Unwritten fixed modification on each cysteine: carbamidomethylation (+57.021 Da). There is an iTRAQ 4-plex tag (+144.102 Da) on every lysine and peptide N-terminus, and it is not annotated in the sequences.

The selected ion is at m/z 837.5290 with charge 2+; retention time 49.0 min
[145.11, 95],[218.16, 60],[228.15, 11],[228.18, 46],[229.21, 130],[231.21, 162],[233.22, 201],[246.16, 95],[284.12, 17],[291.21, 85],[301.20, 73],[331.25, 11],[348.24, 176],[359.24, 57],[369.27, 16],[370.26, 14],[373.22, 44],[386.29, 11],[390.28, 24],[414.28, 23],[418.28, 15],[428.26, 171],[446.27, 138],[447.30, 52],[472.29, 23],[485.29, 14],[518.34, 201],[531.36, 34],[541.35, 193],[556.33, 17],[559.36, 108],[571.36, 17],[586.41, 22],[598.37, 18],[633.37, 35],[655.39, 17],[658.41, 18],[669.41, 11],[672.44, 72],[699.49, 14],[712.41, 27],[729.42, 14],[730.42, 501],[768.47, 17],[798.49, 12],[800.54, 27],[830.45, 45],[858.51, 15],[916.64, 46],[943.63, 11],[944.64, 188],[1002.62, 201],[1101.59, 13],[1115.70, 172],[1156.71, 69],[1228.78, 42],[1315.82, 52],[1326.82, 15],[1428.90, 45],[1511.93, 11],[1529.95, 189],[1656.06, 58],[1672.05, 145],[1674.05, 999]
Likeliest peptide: TISIIKPDAVGK
Conf.: near certain
Mods: only the fixed ones
Calculated mass: 1673.0453 Da
Explained intensity: 74%
Bonds covered: 11 of 11
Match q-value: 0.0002
Source protein: Nucleoside diphosphate kinase (ndk, B4RMG0)
Precursor neutral mass: 1673.043 Da
Residues the ladder does not order: none
Fragment annotation:
145.11  intact tag
218.16  a1
246.16  b1
284.12  internal-PDA
291.21  y1
331.25  a2
348.24  y2
359.24  b2
370.26  internal-KP
386.29  internal-IK
418.28  a3
428.26  b3-H2O
446.27  b3
447.30  y3
485.29  internal-KPD
518.34  y4
531.36  a4
541.35  b4-H2O
559.36  b4
586.41  internal-SIIK
633.37  y5
658.41  y10(2+)
672.44  b5
712.41  y6-H2O
730.42  y6
916.64  a6
944.64  b6
1002.62  y7
1115.70  y8
1156.71  b8
1228.78  y9
1315.82  y10
1326.82  b10
1428.90  y11
1674.05  parent

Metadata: Biological source: Neisseria gonorrhoeae. For digestion, trypsin was used. Instrument | Q Exactive.